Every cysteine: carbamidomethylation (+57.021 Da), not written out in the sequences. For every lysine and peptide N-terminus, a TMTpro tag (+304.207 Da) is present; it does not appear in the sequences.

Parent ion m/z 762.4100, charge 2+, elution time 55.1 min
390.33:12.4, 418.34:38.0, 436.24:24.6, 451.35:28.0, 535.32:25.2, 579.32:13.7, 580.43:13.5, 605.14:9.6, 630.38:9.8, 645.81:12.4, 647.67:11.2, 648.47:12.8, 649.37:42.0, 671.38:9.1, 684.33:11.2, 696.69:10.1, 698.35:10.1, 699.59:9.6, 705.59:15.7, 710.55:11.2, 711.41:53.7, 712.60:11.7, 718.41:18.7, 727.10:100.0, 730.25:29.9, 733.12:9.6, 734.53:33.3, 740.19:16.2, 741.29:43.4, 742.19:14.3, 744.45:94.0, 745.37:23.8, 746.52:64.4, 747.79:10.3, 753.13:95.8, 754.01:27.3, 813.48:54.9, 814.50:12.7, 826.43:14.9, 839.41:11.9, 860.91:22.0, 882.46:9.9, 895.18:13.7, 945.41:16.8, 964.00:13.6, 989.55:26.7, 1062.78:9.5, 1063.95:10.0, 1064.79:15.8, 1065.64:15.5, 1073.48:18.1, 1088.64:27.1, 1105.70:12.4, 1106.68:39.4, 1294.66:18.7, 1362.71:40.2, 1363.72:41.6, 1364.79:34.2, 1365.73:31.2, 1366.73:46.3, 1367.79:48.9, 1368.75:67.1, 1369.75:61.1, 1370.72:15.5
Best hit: MVYDMEK [firm, 99%]
Molecular formula: C55[13C]14H112N10[15N]4O19S2; Monoisotopic mass: 1522.8021 Da; Share of listed intensity explained: 24%; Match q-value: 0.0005; Protein: Nicastrin (NCSTN, Q92542); Position in protein: 343-349; Protein's organism: Homo sapiens; Precursor neutral mass: 1522.805 Da
Assigned peaks:
390.33:12.4 none, 418.34:38.0 none, 436.24:24.6 b1, 451.35:28.0 y1, 535.32:25.2 b2, 579.32:13.7 none, 580.43:13.5 y2, 605.14:9.6 none, 630.38:9.8 none, 645.81:12.4 none, 647.67:11.2 none, 648.47:12.8 none, 649.37:42.0 none, 671.38:9.1 none, 684.33:11.2 none, 696.69:10.1 none, 698.35:10.1 b3, 699.59:9.6 none, 705.59:15.7 none, 710.55:11.2 none, 711.41:53.7 y3, 712.60:11.7 y3 isotope, 718.41:18.7 none, 727.10:100.0 none, 730.25:29.9 none, 733.12:9.6 none, 734.53:33.3 none, 740.19:16.2 none, 741.29:43.4 none, 742.19:14.3 none, 744.45:94.0 none, 745.37:23.8 none, 746.52:64.4 none, 747.79:10.3 none, 753.13:95.8 prec-18(2+), 754.01:27.3 none, 813.48:54.9 b4, 814.50:12.7 b4 isotope, 826.43:14.9 y4, 839.41:11.9 none, 860.91:22.0 none, 882.46:9.9 none, 895.18:13.7 none, 945.41:16.8 none, 964.00:13.6 none, 989.55:26.7 y5, 1062.78:9.5 none, 1063.95:10.0 none, 1064.79:15.8 none, 1065.64:15.5 none, 1073.48:18.1 b6, 1088.64:27.1 y6, 1105.70:12.4 none, 1106.68:39.4 none, 1294.66:18.7 none, 1362.71:40.2 none, 1363.72:41.6 none, 1364.79:34.2 none, 1365.73:31.2 none, 1366.73:46.3 none, 1367.79:48.9 none, 1368.75:67.1 none, 1369.75:61.1 none, 1370.72:15.5 none

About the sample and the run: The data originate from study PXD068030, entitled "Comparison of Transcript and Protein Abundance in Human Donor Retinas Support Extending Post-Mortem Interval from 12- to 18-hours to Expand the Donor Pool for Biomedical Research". Sampled organism(s): Homo sapiens. Sample conditions: material: retina (macular punch inferior to fovea); mixed in multiplex: post-mortem interval 12 h and 18 h, 7 donors; fraction: high pH fraction 29% acetonitrile. Proteolysis was carried out with trypsin. Which instrument and fragmentation? Orbitrap Eclipse and CID. Fragments were measured at unit resolution, so match them within 0.5 m/z.